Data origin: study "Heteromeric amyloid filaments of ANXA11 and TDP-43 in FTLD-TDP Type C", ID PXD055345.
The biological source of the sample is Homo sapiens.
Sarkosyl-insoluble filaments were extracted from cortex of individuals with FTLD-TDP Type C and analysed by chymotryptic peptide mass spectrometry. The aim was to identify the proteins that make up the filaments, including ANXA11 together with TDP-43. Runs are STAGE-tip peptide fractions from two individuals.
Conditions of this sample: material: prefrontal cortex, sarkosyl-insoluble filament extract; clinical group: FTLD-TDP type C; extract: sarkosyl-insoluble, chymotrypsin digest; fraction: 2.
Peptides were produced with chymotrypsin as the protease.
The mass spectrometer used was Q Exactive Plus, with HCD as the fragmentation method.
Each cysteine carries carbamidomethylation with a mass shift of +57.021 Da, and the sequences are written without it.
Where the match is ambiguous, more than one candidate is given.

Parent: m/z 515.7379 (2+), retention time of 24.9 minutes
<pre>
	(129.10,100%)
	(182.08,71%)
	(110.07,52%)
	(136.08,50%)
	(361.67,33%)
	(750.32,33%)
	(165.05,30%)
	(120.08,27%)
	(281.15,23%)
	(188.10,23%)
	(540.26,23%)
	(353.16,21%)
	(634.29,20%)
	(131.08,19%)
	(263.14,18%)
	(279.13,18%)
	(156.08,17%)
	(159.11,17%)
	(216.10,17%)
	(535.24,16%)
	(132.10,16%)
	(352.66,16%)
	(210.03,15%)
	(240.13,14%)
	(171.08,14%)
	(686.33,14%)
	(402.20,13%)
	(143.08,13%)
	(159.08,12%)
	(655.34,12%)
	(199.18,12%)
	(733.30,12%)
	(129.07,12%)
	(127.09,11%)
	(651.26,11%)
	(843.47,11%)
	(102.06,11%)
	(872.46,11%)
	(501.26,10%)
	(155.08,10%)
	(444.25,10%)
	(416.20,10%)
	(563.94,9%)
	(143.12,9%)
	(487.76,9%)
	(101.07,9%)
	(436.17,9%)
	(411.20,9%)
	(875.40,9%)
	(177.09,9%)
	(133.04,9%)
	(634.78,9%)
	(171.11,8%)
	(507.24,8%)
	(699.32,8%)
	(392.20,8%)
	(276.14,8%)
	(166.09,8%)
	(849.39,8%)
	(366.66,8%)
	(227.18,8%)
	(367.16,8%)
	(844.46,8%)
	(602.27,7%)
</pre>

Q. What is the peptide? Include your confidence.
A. NTCM(+15.99)KVVY
Chance of being right: 99%
Other contenders: none in contention

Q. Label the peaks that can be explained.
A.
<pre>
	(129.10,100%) [none]
	(182.08,71%) [y1]
	(110.07,52%) [none]
	(136.08,50%) [imm. Y]
	(361.67,33%) [none]
	(750.32,33%) [b6]
	(165.05,30%) [none]
	(120.08,27%) [none]
	(281.15,23%) [y2]
	(188.10,23%) [a2]
	(540.26,23%) [none]
	(353.16,21%) [none]
	(634.29,20%) [none]
	(131.08,19%) [none]
	(263.14,18%) [y2-H2O]
	(279.13,18%) [none]
	(156.08,17%) [none]
	(159.11,17%) [none]
	(216.10,17%) [b2]
	(535.24,16%) [int(CM(+15.99)KV)]
	(132.10,16%) [none]
	(352.66,16%) [none]
	(210.03,15%) [none]
	(240.13,14%) [none]
	(171.08,14%) [none]
	(686.33,14%) [b6-CH4SO]
	(402.20,13%) [none]
	(143.08,13%) [none]
	(159.08,12%) [none]
	(655.34,12%) [y5]
	(199.18,12%) [none]
	(733.30,12%) [b6-NH3]
	(129.07,12%) [none]
	(127.09,11%) [none]
	(651.26,11%) [b5]
	(843.47,11%) [none]
	(102.06,11%) [none]
	(872.46,11%) [none]
	(501.26,10%) [none]
	(155.08,10%) [none]
	(444.25,10%) [none]
	(416.20,10%) [none]
	(563.94,9%) [none]
	(143.12,9%) [none]
	(487.76,9%) [none]
	(101.07,9%) [none]
	(436.17,9%) [int(CM(+15.99)K)]
	(411.20,9%) [none]
	(875.40,9%) [none]
	(177.09,9%) [none]
	(133.04,9%) [imm. C(cam)]
	(634.78,9%) [none]
	(171.11,8%) [none]
	(507.24,8%) [none]
	(699.32,8%) [none]
	(392.20,8%) [none]
	(276.14,8%) [none]
	(166.09,8%) [none]
	(849.39,8%) [b7]
	(366.66,8%) [b6-H2O++]
	(227.18,8%) [none]
	(367.16,8%) [b6-NH3++]
	(844.46,8%) [none]
	(602.27,7%) [none]
</pre>

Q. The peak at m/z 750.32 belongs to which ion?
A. That peak, m/z 750.32, is b6: the first 6 residues (NTCMKV), charge 1+.

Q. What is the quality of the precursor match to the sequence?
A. The calculated value is m/z 515.7384, and the resulting error is -1.1 ppm.

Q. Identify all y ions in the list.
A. y1, y2 and y5.

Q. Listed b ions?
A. b2, b5, b6 and b7.